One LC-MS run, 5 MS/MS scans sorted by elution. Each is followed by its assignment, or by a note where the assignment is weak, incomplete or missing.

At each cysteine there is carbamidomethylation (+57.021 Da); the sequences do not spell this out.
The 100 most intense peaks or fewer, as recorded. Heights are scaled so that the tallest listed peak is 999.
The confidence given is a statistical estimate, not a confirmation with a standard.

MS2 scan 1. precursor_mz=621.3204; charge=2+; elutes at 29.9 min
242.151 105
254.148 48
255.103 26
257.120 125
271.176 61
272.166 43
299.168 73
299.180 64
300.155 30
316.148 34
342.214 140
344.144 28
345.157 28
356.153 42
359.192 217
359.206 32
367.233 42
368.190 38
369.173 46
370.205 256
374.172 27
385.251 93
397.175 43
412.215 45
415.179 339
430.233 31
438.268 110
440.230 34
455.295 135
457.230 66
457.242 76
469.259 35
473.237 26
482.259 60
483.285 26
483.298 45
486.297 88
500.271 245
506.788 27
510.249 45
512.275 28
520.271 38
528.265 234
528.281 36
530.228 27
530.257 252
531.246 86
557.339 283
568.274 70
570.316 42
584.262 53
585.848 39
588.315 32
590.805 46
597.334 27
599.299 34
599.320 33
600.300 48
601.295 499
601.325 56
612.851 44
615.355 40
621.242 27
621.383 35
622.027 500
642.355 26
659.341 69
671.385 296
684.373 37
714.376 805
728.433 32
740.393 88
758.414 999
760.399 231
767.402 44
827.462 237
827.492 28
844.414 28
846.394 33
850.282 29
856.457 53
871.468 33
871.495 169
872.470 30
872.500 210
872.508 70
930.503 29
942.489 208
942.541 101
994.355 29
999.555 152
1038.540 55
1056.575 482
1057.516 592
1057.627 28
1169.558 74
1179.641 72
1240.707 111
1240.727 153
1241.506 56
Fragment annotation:
y3	359.19
y4	473.24
y5	530.26
y6	601.30
y7	714.38
y8	827.46
y9	942.49
y10	1057.52
b3	300.16
b4	415.18
b5	528.27
y6-NH3	584.26
b4-H2O	397.18
a5	500.27
int. IAG	242.15
int. IDD	344.14
int. IDDL	457.23
Rank 1: AIDDLIAGNPDK (0.99)
Modifications: none
Theoretical neutral mass: 1240.6299 Da
Precursor error: -3.0 ppm
Measured neutral mass: 1240.626 Da

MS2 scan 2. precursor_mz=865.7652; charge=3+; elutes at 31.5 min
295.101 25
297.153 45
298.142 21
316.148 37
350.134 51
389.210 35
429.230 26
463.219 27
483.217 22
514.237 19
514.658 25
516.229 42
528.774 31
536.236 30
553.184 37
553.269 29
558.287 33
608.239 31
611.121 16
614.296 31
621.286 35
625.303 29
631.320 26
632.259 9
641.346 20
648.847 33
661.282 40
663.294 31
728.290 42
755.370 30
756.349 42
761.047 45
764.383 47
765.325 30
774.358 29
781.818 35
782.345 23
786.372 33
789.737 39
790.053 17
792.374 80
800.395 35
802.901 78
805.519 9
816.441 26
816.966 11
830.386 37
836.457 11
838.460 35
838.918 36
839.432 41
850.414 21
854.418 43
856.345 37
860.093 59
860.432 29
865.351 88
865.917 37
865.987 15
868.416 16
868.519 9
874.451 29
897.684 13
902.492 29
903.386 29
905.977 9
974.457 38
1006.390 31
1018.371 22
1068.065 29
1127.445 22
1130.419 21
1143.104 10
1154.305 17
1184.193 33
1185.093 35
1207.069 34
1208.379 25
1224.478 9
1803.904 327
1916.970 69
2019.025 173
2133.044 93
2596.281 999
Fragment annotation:
y11++	648.85
y14++	802.90
y17	1803.90
y18	1916.97
y20	2133.04
b3	316.15
b4	463.22
b7	792.37
b3-H2O	298.14
b6-H2O	661.28
b7-H2O	774.36
a7	764.38
precursor-NH3+++	860.09
int. SFD	350.13
precursor-NH3+++ M+1	860.43
Rank 1: DLSFDTIGAANGHGALPHYRPTER (0.90)
Modifications: none
Theoretical neutral mass: 2594.2626 Da
Precursor error: +4.3 ppm
Measured neutral mass: 2594.274 Da

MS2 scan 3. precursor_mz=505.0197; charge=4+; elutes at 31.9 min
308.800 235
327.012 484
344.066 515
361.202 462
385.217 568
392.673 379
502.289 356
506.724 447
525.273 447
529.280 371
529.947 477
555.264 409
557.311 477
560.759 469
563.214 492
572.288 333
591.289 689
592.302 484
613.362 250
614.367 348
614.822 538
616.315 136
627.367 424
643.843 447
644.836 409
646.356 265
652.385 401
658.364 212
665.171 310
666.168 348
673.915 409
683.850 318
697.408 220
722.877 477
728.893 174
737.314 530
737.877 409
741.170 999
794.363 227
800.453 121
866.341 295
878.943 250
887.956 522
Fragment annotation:
y3	361.20
y9++	557.31
y10++	614.82
b3	385.22
b6	652.39
b11++	643.84
b13+++	529.28
b15+++	591.29
Rank 1: RIDGPLHDRPEWLADVK (0.98)
Modifications: none
Theoretical neutral mass: 2016.0541 Da
Precursor error: -2.2 ppm
Measured neutral mass: 2016.050 Da

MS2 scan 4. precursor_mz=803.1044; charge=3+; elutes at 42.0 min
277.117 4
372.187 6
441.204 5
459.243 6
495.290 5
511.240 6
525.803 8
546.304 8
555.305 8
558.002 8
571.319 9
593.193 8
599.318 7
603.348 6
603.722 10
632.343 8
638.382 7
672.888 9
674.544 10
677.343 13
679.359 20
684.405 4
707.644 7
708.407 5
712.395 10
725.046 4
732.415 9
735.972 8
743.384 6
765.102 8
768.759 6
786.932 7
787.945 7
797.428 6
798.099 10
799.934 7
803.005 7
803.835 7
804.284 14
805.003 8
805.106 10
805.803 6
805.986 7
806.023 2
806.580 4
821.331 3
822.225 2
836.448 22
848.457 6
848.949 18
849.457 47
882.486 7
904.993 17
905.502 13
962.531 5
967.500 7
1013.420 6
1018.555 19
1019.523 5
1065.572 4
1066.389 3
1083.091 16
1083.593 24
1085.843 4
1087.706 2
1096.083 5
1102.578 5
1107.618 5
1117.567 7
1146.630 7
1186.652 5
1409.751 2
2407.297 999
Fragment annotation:
y8	836.45
y13++	679.36
y14++	743.38
y15++	799.93
y16++	848.46
y17++	904.99
y19++	1018.56
y22++	1146.63
b4	372.19
b6	599.32
b7	712.40
b10++	525.80
b11	1107.62
b17-H2O++	882.49
a6	571.32
a7	684.41
precursor-NH3+++	797.43
precursor	2407.30
y17++ M+1	905.50
Rank 1: DKGANLIPLQGVHVEPIGTYSAK (0.60)
Measured neutral mass: 2406.291 Da

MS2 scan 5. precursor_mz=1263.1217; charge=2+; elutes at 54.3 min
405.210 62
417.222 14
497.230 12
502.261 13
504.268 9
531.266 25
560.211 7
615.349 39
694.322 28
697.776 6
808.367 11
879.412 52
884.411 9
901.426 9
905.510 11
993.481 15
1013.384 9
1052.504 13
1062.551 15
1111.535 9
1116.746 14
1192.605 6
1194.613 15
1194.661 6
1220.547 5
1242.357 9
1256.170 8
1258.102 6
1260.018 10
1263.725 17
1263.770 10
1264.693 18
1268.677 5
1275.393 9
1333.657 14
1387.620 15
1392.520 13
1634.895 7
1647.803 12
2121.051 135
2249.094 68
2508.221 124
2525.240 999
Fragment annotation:
y3	417.22
y4	531.27
y5	694.32
y6	808.37
y7	879.41
y10	1192.61
y19	2121.05
y20	2249.09
b3	405.21
b4	502.26
b5	615.35
b8	901.43
b11	1220.55
b12	1333.66
y19-NH3++	1052.50
b8-NH3	884.41
precursor	2525.24
Rank 1: IYQPIGDNGDFISLIANYNQNR (0.90)
Modifications: none
Theoretical neutral mass: 2524.2347 Da
Precursor error: -2.3 ppm
Measured neutral mass: 2524.229 Da

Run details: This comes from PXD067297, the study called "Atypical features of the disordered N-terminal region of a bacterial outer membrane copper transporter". Origin (species): Caulobacter vibrioides NA1000. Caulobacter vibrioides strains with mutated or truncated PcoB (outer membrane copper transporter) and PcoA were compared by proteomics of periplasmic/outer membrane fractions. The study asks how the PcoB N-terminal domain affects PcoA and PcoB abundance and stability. Protease used: trypsin. Spectrometer: timsTOF Pro.